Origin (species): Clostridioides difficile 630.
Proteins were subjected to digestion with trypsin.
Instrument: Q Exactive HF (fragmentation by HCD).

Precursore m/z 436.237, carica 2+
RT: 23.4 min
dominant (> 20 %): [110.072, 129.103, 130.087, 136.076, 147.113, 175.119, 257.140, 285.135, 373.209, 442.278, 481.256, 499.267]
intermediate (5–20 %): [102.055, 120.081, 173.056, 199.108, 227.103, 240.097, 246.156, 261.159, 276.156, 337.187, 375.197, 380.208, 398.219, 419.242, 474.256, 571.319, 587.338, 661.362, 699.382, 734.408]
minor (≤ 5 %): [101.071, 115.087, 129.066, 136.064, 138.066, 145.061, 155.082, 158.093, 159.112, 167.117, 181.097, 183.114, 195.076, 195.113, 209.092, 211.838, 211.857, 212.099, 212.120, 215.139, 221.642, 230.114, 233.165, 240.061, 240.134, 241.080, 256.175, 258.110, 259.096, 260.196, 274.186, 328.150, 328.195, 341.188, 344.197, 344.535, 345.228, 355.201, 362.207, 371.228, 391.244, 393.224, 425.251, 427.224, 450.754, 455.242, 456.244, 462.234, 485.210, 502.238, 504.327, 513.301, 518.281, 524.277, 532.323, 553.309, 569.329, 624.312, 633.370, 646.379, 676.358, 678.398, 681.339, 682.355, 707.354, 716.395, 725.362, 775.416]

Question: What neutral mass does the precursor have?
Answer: Result 870.459 Da; calc: (m/z − 1.00728) × 2.

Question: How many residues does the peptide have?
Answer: The peptide is 7 residues long.

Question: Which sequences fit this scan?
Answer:
1. HFLTPEK - 0.99

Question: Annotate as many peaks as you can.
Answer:
y1 +K: 147.113
y2 +E: 276.156
y3 +P: 373.209
y4 +T: 474.256
y5 +L: 587.338
y6 +F: 734.408
b2 +HF: 285.135
b3 +L: 398.219
b4 +T: 499.267
b6 +PE: 725.362
y1-H2O: 129.103
y1-NH3: 130.087
y3-H2O: 355.201
y4-H2O: 456.244
y5-H2O: 569.329
y6-H2O: 716.395
b3-H2O: 380.208
b4-H2O: 481.256
b6-H2O: 707.354
a2: 257.140
int(TP-H2O): 181.097
int(TP): 199.108
int(PE-H2O): 209.092
int(LT): 215.139
int(PE): 227.103
int(FL-CO): 233.165
int(FL): 261.159
int(TPE): 328.150
int(FLT-H2O): 344.197
int(FLT): 362.207
imm(E): 102.055
imm(H): 110.072
imm(F): 120.081

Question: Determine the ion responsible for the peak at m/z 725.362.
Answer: The signal at m/z 725.362 corresponds to b6, namely the first 6 residues (HFLTPE), charge 1+.